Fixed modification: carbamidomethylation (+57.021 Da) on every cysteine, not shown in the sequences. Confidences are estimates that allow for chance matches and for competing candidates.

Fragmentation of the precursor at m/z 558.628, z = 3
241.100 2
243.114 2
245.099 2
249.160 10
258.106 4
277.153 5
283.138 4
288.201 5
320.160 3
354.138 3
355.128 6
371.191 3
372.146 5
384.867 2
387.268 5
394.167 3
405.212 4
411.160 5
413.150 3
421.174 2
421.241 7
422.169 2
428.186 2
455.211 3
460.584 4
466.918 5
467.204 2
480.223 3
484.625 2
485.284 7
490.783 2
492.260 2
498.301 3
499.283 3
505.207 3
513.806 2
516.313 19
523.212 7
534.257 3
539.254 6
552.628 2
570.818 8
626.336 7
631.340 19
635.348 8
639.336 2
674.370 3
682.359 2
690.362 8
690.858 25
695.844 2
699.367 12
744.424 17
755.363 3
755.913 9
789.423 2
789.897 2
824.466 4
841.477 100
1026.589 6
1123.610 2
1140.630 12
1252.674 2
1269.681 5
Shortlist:
#1 YLQENGKPLDEVLR | very high, 99%
Calculated mass: 1672.8784 Da
Explained intensity: 76%
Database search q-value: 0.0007
Organism: Mus musculus
Neutral mass: 1672.862 Da
Peptide ends: one end was not made by the enzyme
Order not fixed by the main ion series: L13-R14
Peak annotations:
241.100 2 ?
243.114 2 ?
245.099 2 ?
249.160 10 a2
258.106 4 int QE
277.153 5 b2
283.138 4 ?
288.201 5 y2
320.160 3 ?
354.138 3 ?
355.128 6 ?
371.191 3 int LQE
372.146 5 ?
384.867 2 ?
387.268 5 y3
394.167 3 ?
405.212 4 b3
411.160 5 ?
413.150 3 ?
421.174 2 ?
421.241 7 y7²⁺
422.169 2 ?
428.186 2 ?
455.211 3 int PLDE
460.584 4 ?
466.918 5 ?
467.204 2 ?
480.223 3 ?
484.625 2 ?
485.284 7 y8²⁺
490.783 2 ?
492.260 2 ?
498.301 3 y4-H2O
499.283 3 y4-NH3
505.207 3 ?
513.806 2 y9²⁺
516.313 19 y4
523.212 7 ?
534.257 3 b4
539.254 6 ?
552.628 2 parent-H2O³⁺
570.818 8 y10²⁺
626.336 7 y11-H2O²⁺
631.340 19 y5
635.348 8 y11²⁺
639.336 2 ?
674.370 3 ?
682.359 2 ?
690.362 8 y12-H2O²⁺
690.858 25 y12-NH3²⁺
695.844 2 ?
699.367 12 y12²⁺
744.424 17 y6
755.363 3 ?
755.913 9 y13²⁺
789.423 2 ?
789.897 2 ?
824.466 4 ?
841.477 100 y7
1026.589 6 y9
1123.610 2 y10-NH3
1140.630 12 y10
1252.674 2 y11-NH3
1269.681 5 y11

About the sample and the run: Organism(s): Mus musculus. Recorded for this sample: material: spleen macrophages; health: beta-thalassemia; genotype: Hbbth3/+ (heterozygous beta1/beta2 globin deletion). The digestion used trypsin. Mass spectrometer used: timsTOF Pro 2.